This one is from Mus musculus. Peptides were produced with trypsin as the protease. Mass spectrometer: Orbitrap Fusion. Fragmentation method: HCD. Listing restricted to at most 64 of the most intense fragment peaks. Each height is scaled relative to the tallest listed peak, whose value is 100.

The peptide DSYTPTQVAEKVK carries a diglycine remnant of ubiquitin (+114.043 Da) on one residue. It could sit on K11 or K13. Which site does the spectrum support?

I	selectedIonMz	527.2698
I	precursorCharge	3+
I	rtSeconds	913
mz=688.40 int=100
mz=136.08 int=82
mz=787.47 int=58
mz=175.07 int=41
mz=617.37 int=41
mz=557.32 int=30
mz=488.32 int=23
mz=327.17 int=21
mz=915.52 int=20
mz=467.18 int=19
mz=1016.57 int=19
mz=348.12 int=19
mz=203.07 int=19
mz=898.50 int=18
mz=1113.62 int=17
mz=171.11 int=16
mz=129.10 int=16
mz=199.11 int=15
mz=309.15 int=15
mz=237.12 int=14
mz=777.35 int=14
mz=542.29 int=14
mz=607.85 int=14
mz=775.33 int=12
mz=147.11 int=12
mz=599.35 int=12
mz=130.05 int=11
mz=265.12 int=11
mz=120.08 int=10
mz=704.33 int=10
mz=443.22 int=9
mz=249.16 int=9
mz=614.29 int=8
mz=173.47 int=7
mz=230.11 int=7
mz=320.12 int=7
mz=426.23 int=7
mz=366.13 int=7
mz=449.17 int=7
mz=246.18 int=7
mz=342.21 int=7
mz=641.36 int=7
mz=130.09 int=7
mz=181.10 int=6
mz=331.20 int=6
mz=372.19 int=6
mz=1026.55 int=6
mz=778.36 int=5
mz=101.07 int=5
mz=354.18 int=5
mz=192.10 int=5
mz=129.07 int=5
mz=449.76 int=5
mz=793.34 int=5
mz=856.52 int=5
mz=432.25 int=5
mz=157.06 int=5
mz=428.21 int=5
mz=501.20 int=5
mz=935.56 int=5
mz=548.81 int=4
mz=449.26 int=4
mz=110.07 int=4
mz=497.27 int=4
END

So it is K11: DSYTPTQVAEK[GG]VK. The assignment to K11 agrees with y(1) at 147.11 and y(2) at 246.18, while the assignment to K13 does not.

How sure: very strong
Ions assigned:
688.40	y(5)
136.08	imm(Y)
787.47	y(6)
175.07	a(2)
617.37	y(4)
557.32	y(9)^2
488.32	y(3)
327.17	internal PTQ
915.52	y(7)
467.18	b(4)
1016.57	y(8)
348.12	b(3)-H2O
203.07	b(2)
898.50	y(7)-NH3
1113.62	y(9)
171.11	internal VA
129.10	y(1)-H2O
199.11	internal TP
309.15	internal PTQ-H2O
237.12	internal YT-CO
542.29	internal VAEK[GG]
607.85	y(10)^2
775.33	b(7)-H2O
147.11	y(1)
599.35	y(4)-H2O
265.12	internal YT
443.22	internal AEK[GG]
230.11	internal TQ
426.23	internal PTQV
366.13	b(3)
449.17	b(4)-H2O
246.18	y(2)
342.21	internal K[GG]V
130.09	y(1)-NH3
181.10	internal TP-H2O
372.19	internal EK[GG]
101.07	imm(Q)
354.18	internal EK[GG]-H2O
449.76	y(7)-H2O^2 iso1
793.34	b(7)
428.21	internal TPTQ
548.81	y(9)-NH3^2
449.26	y(7)-H2O^2
497.27	internal PTQVA